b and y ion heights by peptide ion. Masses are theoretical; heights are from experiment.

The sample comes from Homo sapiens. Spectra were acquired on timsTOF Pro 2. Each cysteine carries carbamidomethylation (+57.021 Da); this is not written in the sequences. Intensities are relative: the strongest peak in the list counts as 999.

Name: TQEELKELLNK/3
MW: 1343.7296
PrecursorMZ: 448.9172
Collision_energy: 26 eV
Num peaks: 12
261.156 411 y2
374.240 510 y3
429.714 635 b7++
486.256 701 b8++
487.324 340 y4
488.199 286 b4
493.798 638 y8++
558.319 999 y9++
601.283 346 b5
616.366 349 y5
622.348 400 y10++
744.461 382 y6

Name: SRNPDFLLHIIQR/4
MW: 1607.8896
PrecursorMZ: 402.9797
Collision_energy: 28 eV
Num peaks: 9
358.183 609 b3
359.169 524 b6++
390.248 924 y6++
416.262 739 y3
446.790 889 y7++
529.346 589 y4
666.405 999 y5
779.489 789 y6
892.573 425 y7

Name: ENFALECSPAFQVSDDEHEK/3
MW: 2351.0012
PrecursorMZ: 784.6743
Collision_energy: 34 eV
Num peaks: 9
413.214 544 y3
701.318 321 y12++
744.834 516 y13++
824.849 524 y14++
859.343 158 y7
889.370 532 y15++
945.912 508 y16++
981.431 999 y17++
1086.470 199 y9

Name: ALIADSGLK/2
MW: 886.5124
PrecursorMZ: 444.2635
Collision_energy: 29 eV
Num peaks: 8
317.218 398 y3
404.250 474 y4
484.277 235 b5
519.277 398 y5
590.314 999 y6
628.330 411 b7
703.398 819 y7
816.483 442 y8

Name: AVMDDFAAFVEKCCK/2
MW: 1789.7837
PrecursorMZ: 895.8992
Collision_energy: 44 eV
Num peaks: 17
302.153 663 b3
417.180 401 b4
467.174 607 y3
532.207 999 b5
595.269 579 y4
679.276 481 b6
724.312 607 y5
750.313 738 b7
821.350 275 b8
823.380 579 y6
970.448 401 y7
1041.486 327 y8
1112.523 514 y9
1196.529 140 b11
1259.591 233 y10
1374.618 481 y11
1489.645 233 y12

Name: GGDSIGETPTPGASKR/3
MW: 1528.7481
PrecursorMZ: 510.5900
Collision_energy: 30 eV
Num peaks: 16
230.077 467 b3
317.109 433 b4
390.246 265 y3
407.233 538 y8++
430.193 180 b5
457.756 79 y9++
461.283 585 y4
518.305 386 y5
550.788 355 y11++
607.330 723 y12++
615.357 698 y6
616.257 374 b7
708.360 326 y14++
716.405 273 y7
717.305 127 b8
813.458 999 y8

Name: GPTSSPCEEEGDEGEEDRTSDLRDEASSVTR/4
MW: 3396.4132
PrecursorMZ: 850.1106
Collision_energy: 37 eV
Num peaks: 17
256.129 174 b3
343.161 270 b4
430.193 563 b5
462.267 191 y4
549.299 267 y5
567.299 999 y10++
620.336 46 y6
749.379 201 y7
796.903 286 y14++
816.319 153 b8
864.406 151 y8
945.362 71 b9
1020.507 37 y9
1074.404 204 b10
1075.409 269 b20++
1132.922 327 b21++
1291.558 233 y23++

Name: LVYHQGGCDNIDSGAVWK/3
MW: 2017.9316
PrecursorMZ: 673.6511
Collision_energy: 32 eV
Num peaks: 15
333.192 525 y2
432.261 511 y3
515.724 999 b9++
572.746 679 b10++
629.288 609 b11++
641.341 469 b5
647.351 585 y6
755.383 697 b7
762.378 622 y7
843.881 548 b16++
875.462 395 y8
903.897 479 y16++
915.414 479 b8
989.505 646 y9
1144.484 265 b10

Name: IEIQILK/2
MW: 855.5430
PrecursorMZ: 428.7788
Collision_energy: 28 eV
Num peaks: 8
243.134 458 b2
356.218 962 b3
484.277 213 b4
501.340 307 y4
597.361 501 b5
614.424 999 y5
710.445 399 b6
743.466 455 y6